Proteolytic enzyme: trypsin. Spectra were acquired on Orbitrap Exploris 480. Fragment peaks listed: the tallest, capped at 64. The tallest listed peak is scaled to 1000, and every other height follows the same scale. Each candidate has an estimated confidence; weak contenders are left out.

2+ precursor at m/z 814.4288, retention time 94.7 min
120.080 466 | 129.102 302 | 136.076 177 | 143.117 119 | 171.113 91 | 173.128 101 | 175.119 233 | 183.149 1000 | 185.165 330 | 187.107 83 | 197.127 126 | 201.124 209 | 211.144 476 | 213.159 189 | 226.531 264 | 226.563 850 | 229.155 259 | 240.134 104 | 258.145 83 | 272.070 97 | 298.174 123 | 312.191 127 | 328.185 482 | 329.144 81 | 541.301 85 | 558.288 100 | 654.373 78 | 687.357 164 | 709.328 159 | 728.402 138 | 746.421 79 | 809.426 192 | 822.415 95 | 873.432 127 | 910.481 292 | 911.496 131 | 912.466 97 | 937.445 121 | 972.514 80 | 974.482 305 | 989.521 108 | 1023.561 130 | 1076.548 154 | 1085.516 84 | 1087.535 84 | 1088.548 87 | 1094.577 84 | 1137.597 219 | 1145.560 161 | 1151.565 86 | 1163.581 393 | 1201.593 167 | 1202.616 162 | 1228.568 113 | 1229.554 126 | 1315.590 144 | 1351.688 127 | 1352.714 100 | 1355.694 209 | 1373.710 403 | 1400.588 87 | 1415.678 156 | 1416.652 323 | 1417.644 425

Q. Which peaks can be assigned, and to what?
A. b3 328.185, F immonium 120.080, a2 185.165, y8 974.482, y8-CH4SO 910.481, y1 175.119, y10-CH4SO 1137.597, y7-CH4SO 809.426, b2 213.159, Y immonium 136.076, y10 1201.593, y12 1415.678, y9-CH4SO 1023.561, y12-CH4SO 1351.688, y7 873.432, b5 541.301, internal DVN 329.144, b6 654.373

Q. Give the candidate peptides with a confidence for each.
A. VIDVNLTGYFLM[Oxidation]AR
Match confidence: very high
Also possible: none found